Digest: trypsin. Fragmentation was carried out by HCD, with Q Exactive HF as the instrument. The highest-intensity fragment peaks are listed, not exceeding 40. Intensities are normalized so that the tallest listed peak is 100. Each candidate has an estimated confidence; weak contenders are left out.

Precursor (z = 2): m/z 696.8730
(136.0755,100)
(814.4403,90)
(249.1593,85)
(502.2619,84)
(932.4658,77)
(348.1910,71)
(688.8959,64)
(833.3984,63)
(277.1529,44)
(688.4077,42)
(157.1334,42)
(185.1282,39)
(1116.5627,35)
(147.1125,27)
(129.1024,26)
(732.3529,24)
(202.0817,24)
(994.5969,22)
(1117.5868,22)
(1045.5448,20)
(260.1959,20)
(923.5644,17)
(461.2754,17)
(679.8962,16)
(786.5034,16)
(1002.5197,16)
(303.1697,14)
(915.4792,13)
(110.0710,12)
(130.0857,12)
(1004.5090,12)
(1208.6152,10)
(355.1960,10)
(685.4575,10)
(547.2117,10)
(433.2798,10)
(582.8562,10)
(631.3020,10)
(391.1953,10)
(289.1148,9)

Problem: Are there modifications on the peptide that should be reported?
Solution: None.

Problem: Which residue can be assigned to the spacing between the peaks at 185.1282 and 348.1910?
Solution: The difference is 163.0628, which corresponds to tyrosine (Y), residue mass 163.0633.

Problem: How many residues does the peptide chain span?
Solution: Peptide length = 13 residues.

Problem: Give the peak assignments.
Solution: {"y1-H2O": 129.1024, "y1-NH3": 130.0857, "immonium Y": 136.0755, "y1": 147.1125, "a2": 157.1334, "b2": 185.1282, "internal-NS": 202.0817, "internal-IY-CO": 249.1593, "internal-IY": 277.1529, "b3": 348.1910, "a4": 433.2798, "b4": 461.2754, "y5": 502.2619, "y6": 631.3020, "y7": 732.3529, "y8": 833.3984, "y9": 932.4658, "y10": 1045.5448, "y11": 1208.6152}

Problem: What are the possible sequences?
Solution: AIYIVTTEPNSGK, near certain, 99%

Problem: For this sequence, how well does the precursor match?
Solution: The mass error is +1.3 ppm, as the calculated m/z is 696.8721.

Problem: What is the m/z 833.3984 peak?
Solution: Peak m/z 833.3984 -> y8: the last 8 residues (TTEPNSGK), charge 1+.

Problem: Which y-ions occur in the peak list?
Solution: y1, y5, y6, y7, y8, y9, y10 and y11.